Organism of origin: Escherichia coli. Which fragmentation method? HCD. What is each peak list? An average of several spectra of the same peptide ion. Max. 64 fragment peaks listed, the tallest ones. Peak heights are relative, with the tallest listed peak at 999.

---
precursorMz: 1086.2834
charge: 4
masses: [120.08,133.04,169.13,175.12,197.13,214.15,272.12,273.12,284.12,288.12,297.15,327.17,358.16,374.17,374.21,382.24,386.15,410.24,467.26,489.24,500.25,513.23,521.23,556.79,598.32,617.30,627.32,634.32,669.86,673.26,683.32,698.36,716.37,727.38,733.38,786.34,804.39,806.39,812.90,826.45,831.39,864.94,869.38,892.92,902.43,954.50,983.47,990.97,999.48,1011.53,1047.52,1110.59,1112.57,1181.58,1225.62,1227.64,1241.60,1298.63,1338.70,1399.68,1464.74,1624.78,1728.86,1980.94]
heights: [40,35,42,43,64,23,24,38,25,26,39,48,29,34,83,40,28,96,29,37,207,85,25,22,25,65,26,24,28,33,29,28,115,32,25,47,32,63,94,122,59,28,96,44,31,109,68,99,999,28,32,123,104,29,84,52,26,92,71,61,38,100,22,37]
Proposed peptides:
#1 APGAIGPYVQGVDLGSM[Oxidation]VFTSGQIPVC[Carbamidomethyl]PQTGEIPADVQDQAR (prob. 99%)
Formula: C188H297N51O63S2; Calculated monoisotopic mass: 4341.1046 Da; Explained intensity: 85%; Order not shown by the fragments: A1-A4, P7-Y8, G15-V18, F19-Q23, P25-V26, P28-Q29, G31-E32, Q40-A41
Annotated peaks: immonium F at 120.08, immonium C(cam) at 133.04, int. PV-CO at 169.13, y1 at 175.12, int. PV at 197.13, int. GVD at 272.12, int. SGQ at 273.12, int. PAD at 284.12, int. TGE at 288.12, b4 at 297.15, int. PQT at 327.17, int. TSGQ at 374.17, y3 at 374.21, a5 at 382.24, int. C[Carbamidomethyl]PQ at 386.15, b5 at 410.24, b6 at 467.26, y4 at 489.24, y9²⁺ at 500.25, int. PQTGE at 513.23, y10²⁺ at 556.79, y5 at 617.30, int. PVC[Carbamidomethyl]PQT at 683.32, y6 at 716.37, b8 at 727.38, y15-NH3²⁺ at 804.39, y15²⁺ at 812.90, b9 at 826.45, y7 at 831.39, y16²⁺ at 892.92, y8 at 902.43, b10 at 954.50, y18²⁺ at 990.97, y9 at 999.48, b11 at 1011.53, y19²⁺ at 1047.52, b12 at 1110.59, y10 at 1112.57, b13 at 1225.62, y12 at 1298.63, b14 at 1338.70, y13 at 1399.68, b16-H2O at 1464.74, y15 at 1624.78, b18 at 1728.86, y18 at 1980.94